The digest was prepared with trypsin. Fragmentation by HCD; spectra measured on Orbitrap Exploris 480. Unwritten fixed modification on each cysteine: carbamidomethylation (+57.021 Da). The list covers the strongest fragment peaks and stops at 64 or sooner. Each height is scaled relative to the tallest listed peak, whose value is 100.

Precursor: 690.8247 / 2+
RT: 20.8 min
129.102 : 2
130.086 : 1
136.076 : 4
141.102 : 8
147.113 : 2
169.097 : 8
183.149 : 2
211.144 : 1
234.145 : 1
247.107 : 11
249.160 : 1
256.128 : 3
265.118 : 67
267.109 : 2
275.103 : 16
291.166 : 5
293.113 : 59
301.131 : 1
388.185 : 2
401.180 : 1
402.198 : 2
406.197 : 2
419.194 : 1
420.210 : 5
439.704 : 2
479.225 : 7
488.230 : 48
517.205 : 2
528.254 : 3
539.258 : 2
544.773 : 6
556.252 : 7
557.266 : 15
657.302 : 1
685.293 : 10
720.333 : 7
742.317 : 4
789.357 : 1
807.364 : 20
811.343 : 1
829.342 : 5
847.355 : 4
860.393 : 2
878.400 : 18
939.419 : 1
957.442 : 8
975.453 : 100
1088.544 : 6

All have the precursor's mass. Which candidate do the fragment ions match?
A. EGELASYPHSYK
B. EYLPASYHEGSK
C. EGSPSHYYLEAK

B, EYLPASYHEGSK.

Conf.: high
Fragment matches: 147.113 [y(1)] | 234.145 [y(2)] | 291.166 [y(3)] | 420.210 [y(4)] | 557.266 [y(5)] | 720.333 [y(6)] | 807.364 [y(7)] | 878.400 [y(8)] | 439.704 [y(8)++] | 975.453 [y(9)] | 488.230 [y(9)++] | 1088.544 [y(10)] | 544.773 [y(10)++] | 293.113 [b(2)] | 406.197 [b(3)] | 129.102 [y(1)-H2O] | 130.086 [y(1)-NH3] | 402.198 [y(4)-H2O] | 539.258 [y(5)-H2O] | 789.357 [y(7)-H2O] | 860.393 [y(8)-H2O] | 957.442 [y(9)-H2O] | 479.225 [y(9)-H2O++] | 275.103 [b(2)-H2O] | 388.185 [b(3)-H2O] | 265.118 [a(2)] | 141.102 [int. PA-CO] | 169.097 [int. PA] | 183.149 [int. LP-CO] | 211.144 [int. LP] | 256.128 [int. PAS] | 267.109 [int. HE] | 301.131 [int. YH] | 419.194 [int. PASY] | 517.205 [int. SYHE] | 556.252 [int. PASYH] | 685.293 [int. PASYHE] | 136.076 [immonium Y]